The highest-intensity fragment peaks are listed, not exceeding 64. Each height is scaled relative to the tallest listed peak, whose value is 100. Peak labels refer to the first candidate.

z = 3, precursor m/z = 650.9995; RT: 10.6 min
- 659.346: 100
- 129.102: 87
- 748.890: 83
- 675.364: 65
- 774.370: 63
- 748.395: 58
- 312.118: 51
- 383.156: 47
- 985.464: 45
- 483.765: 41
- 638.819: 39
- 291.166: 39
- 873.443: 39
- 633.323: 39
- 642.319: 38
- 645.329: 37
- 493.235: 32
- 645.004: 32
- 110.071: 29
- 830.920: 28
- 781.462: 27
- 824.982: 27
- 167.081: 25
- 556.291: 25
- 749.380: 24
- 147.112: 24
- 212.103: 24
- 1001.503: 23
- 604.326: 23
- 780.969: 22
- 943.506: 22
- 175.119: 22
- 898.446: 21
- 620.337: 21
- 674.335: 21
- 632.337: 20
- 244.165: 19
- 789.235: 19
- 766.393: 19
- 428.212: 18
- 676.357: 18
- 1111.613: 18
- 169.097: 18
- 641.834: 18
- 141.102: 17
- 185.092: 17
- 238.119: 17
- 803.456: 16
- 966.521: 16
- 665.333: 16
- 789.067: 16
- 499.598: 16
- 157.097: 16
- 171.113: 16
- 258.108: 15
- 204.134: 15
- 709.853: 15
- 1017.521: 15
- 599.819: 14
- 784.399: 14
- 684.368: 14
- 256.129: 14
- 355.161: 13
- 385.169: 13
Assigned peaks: 147.112 [y1]; 204.134 [y2]; 291.166 [y3]; 604.326 [y6]; 675.364 [y7]; 803.456 [y8]; 966.521 [y9]; 483.765 [y9^2+]; 556.291 [b5]; 684.368 [b6]; 985.464 [b9]; 493.235 [b9^2+]; 638.819 [b11^2+]; 674.335 [b12^2+]; 709.853 [b13^2+]; 766.393 [b14^2+]; 830.920 [b15^2+]; 129.102 [y1-18]; 665.333 [b12-18^2+]; 645.004 [parent-18^3+]; 645.329 [parent-17^3+]
Hits:
1) AARQEKEGDYKAALESGK (prob. 0.99)
Elemental formula: C82H135N25O30
Matched intensity: 36%
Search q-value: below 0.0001
Source protein: DUF4398 domain-containing protein (Amuc_1904, B2UNK2)
Organism: Akkermansia muciniphila
Neutral mass: 1949.977 Da
Order not fixed by the main ion series: A1-E5, E7-D9
Likely co-fragmented peptide: VAEQVDPATQSR, 2+, precursor 650.83. Ions: 171.113 [b2]; 175.119 [y1]; 428.212 [b4]; 659.346 [y6]; 774.370 [y7]; 873.443 [y8]; 1001.503 [y9]

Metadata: Species of origin: Akkermansia muciniphila ATCC BAA-835. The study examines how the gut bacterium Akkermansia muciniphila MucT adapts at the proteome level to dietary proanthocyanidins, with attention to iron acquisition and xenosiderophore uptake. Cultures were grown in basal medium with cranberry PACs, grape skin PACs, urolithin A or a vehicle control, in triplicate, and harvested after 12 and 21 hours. Experimental condition: strain: MucT (ATCC BAA-835); material: cells; medium: basal medium; treatment: vehicle control; time: 21 h. Cleavage enzyme: trypsin. Mass spectrometer Orbitrap Exploris 480, fragmentation HCD.